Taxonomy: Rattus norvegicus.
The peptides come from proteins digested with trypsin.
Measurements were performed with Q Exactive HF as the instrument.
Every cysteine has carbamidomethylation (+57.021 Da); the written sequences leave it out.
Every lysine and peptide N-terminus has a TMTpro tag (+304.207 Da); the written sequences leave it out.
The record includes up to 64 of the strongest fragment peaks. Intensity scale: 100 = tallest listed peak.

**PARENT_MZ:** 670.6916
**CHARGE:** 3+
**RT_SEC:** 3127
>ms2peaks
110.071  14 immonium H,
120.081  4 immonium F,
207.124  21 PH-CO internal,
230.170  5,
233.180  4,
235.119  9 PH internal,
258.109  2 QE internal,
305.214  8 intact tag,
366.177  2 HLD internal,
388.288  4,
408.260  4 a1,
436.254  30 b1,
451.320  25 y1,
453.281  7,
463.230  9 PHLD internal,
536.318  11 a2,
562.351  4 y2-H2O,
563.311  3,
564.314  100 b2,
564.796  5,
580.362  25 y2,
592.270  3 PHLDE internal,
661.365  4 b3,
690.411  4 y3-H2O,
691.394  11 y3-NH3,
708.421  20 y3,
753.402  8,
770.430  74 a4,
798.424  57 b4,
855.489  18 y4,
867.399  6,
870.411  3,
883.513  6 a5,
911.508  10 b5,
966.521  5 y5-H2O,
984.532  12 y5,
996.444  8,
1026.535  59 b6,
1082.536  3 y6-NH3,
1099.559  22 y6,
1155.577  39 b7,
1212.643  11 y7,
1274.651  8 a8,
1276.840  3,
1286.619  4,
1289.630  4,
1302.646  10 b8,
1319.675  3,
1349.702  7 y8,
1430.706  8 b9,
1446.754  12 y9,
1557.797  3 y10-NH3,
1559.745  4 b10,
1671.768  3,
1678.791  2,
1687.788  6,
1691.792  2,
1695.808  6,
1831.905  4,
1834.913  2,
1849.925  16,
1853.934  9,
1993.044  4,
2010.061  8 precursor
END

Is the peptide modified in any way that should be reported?
No, nothing to report.

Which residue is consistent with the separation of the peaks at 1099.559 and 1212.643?
Difference 113.084, in line with leucine or isoleucine (L/I) (residue mass 113.084).

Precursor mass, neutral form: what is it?
First m/z − 1.00728, then × 3: 2009.053 Da.

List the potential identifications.
MQPHLDEFQEK, 0.99

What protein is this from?
Apolipoprotein A-I (Apoa1, P04639), residues 120 to 130.

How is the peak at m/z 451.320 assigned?
The peak at m/z 451.320 belongs to y1, i.e. the last residue (K), charge 1+.

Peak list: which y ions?
y1, y2, y3, y4, y5, y6, y7, y8 and y9.